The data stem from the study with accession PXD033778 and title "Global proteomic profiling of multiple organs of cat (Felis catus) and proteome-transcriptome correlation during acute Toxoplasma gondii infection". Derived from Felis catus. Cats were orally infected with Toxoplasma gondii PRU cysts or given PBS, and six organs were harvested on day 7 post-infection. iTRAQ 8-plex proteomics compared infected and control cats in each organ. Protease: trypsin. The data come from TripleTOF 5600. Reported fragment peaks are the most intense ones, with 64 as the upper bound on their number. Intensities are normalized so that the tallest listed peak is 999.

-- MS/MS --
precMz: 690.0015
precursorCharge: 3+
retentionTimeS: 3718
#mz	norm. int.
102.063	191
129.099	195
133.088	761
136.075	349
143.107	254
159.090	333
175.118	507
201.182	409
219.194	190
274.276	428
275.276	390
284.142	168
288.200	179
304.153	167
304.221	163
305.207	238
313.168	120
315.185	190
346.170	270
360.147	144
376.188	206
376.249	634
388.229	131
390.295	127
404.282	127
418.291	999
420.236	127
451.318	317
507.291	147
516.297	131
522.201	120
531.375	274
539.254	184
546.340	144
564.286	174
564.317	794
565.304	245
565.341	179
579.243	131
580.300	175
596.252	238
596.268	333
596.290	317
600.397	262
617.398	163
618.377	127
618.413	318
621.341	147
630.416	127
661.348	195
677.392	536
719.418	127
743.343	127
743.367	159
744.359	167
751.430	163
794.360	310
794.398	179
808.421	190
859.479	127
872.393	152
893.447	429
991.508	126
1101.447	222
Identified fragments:
  175.118 y1 +R
  376.188 y3 +SN
  539.254 y4 +Y
  596.268 y5 +G
  743.343 y6 +F
  872.393 y7 +E
  1101.447 y9 +DN
  418.291 b1 +[iTRAQ8plex]-L
  531.375 b2 +I
  618.413 b3 +S
  579.243 y5-NH3
  600.397 b3-H2O
  390.295 a1
  136.075 imm Y
  159.090 imm W
  305.207 intact tag
Sequence: [iTRAQ8plex]-LISWYDNEFGYSNR, 0.99
PTMs: an iTRAQ 8-plex tag on the N-terminus | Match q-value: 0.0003 | Protein: Glyceraldehyde-3-phosphate dehydrogenase (GAPDH, Q9N2D5) | Organism: Felis catus